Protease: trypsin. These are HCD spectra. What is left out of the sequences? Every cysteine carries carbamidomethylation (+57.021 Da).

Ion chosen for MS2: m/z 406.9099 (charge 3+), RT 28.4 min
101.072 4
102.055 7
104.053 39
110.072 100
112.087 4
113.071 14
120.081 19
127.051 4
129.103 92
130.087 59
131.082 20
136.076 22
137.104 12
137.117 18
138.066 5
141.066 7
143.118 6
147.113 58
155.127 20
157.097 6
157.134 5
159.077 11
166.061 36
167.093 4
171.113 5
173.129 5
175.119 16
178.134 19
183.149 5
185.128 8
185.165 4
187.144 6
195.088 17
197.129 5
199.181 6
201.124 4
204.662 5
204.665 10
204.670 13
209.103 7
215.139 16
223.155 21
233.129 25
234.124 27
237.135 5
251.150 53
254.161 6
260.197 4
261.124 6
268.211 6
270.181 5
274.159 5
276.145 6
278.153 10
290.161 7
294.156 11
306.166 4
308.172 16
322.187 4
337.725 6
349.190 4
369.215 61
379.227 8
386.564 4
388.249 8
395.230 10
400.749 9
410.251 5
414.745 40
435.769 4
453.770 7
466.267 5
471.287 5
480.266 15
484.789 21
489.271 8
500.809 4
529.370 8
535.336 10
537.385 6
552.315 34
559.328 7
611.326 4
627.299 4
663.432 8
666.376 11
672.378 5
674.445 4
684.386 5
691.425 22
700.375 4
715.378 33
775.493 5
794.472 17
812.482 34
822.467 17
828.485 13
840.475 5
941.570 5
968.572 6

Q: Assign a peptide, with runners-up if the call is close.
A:
* LHGVPRPLAMK | almost certain

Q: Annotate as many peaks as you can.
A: immonium M at 104.05 | immonium H at 110.07 | immonium R-NH3 at 112.09 | y1-H2O at 129.10 | y1-NH3 at 130.09 | y1 at 147.11 | a2 at 223.16 | b2 at 251.15 | y2-NH3 at 261.12 | y2 at 278.15 | b3-H2O at 290.16 | internal HGV at 294.16 | b3 at 308.17 | b6-NH3²⁺ at 322.19 | y3 at 349.19 | y10³⁺ at 369.22 | b7²⁺ at 379.23 | internal GVPR at 410.25 | b8²⁺ at 435.77 | b9²⁺ at 471.29 | y9²⁺ at 484.79 | internal PRPLA at 535.34 | y5 at 559.33 | internal PRPLAM at 666.38 | y7 at 812.48 | b9 at 941.57 | y9 at 968.57